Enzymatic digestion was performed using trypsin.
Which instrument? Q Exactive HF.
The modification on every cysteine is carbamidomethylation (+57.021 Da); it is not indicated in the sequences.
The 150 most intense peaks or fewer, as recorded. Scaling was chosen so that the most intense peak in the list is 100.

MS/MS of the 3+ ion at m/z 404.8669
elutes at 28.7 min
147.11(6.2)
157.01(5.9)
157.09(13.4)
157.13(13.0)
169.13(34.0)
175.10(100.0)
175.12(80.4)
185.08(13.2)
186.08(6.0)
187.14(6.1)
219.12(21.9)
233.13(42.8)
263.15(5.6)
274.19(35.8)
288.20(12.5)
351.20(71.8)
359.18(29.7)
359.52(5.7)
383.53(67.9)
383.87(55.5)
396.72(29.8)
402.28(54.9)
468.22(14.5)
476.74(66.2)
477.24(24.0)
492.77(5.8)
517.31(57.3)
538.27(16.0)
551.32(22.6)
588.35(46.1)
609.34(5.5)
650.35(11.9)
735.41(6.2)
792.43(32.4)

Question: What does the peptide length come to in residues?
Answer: A total of 10 residues.

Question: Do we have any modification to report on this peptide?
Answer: Yes. What should be reported: oxidation on M1.

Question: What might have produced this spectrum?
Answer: M(ox)ICGFADKVR
Conf.: 99%

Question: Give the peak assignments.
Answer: 175.12 -> y(1), 233.13 -> a(2), 274.19 -> y(2), 383.53 -> precursor-CH4SO+++, 383.87 -> precursor-CH4SO+++ M+1, 396.72 -> y(7)++, 402.28 -> y(3), 468.22 -> y(8)-NH3++, 476.74 -> y(8)++, 477.24 -> y(8)++ M+1, 517.31 -> y(4), 588.35 -> y(5), 735.41 -> y(6), 792.43 -> y(7)